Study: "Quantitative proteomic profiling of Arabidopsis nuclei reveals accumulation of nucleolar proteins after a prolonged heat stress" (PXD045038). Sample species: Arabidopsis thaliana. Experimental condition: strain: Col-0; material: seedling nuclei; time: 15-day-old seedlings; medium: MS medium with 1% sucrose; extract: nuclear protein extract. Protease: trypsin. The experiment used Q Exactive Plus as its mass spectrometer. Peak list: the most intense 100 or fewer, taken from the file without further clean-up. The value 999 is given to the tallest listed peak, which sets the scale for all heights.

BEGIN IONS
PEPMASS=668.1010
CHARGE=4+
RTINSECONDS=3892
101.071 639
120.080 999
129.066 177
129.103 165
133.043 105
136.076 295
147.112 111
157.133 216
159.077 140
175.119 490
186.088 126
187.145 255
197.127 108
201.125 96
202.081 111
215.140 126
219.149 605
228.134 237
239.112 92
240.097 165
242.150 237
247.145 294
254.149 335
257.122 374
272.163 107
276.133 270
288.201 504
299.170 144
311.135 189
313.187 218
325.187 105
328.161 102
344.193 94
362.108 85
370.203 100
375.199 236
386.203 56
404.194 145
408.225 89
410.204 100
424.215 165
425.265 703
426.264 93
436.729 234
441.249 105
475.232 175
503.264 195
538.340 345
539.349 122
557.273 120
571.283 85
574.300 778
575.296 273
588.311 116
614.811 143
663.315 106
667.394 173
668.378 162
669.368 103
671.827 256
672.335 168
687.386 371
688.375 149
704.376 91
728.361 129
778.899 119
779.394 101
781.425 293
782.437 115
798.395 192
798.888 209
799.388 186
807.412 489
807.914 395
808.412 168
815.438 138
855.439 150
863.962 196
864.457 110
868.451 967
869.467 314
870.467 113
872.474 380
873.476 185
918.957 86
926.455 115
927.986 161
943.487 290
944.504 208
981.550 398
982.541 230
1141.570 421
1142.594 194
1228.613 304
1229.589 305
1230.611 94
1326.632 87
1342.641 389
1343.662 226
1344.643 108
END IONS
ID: VFQQALQGAIGTLNSC(+57.02)LSNELHLR
Assignment confidence: near certain, 99%
Modifications: carbamidomethylation on C16 | Elemental formula: C115H189N35O36S | Matched intensity: 75% | Cleavages seen: 21 of 23 | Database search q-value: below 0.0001 | Observed mass: 2668.375 Da
Fragment matches:
- 175.12: y1
- 288.20: y2
- 425.27: y3
- 538.34: y4
- 781.43: y6
- 868.45: y7
- 981.55: y8
- 1141.57: y9
- 571.28: y9++
- 1228.61: y10
- 614.81: y10++
- 410.20: y10+++
- 1342.64: y11
- 671.83: y11++
- 728.36: y12++
- 778.90: y13++
- 807.41: y14++
- 863.96: y15++
- 927.99: y17++
- 247.15: b2
- 375.20: b3
- 503.26: b4
- 574.30: b5
- 687.39: b6
- 815.44: b7
- 872.47: b8
- 943.49: b9
- 325.19: y5-H2O++
- 663.32: y11-NH3++
- 798.40: y14-H2O++
- 798.89: y14-NH3++
- 918.96: y17-H2O++
- 557.27: b5-NH3
- 855.44: b8-NH3
- 926.46: b9-NH3
- 219.15: a2
- 129.07: GA internal
- 159.08: GT internal
- 186.09: QG internal
- 187.15: TL-CO internal
- 197.13: TL-H2O internal
- 201.13: LS internal
- 202.08: NS internal
- 215.14: TL internal
- 228.13: LN internal
- 242.15: LQ internal
- 254.15: IGT-H2O internal
- 272.16: IGT internal
- 276.13: FQ internal
- 299.17: LQG internal
- 313.19: QAL internal
- 328.16: QQA internal
- 386.20: GTLN internal
- 404.19: FQQ internal
- 441.25: QQAL internal
- 475.23: FQQA internal
- 101.07: imm(Q)
- 120.08: imm(F)
- 133.04: imm(C(cam))
- 426.26: y3 isotope
- 779.39: y13++ isotope
- 799.39: y14-NH3++ isotope
- 807.91: y14++ isotope
- 808.41: y14++ 2nd isotope
- 864.46: y15++ isotope
- 873.48: b8 isotope